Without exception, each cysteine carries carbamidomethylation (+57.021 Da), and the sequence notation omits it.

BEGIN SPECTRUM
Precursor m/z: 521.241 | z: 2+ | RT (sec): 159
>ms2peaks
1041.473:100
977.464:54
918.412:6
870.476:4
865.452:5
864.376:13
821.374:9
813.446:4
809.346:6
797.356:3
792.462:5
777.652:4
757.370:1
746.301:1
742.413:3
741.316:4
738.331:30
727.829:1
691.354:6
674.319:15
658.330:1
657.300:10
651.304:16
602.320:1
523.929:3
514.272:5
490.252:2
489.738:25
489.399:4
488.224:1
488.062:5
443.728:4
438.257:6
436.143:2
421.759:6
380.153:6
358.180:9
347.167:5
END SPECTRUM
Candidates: {"RM[Oxidation]SAFEER": "90%"}
Mods: oxidation on M2; Theoretical neutral mass: 1040.4709 Da; Backbone bonds with an ion: 2 of 7; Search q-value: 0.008; Residues the ladder does not order: R1-S3, A4-E6, E7-R8
Marked peaks: y5 (651.304), b6 (738.331), y7-CH4SO (821.374), precursor (1041.473)

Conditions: Proteolytic enzyme: trypsin. Mass spectrometer: timsTOF Pro.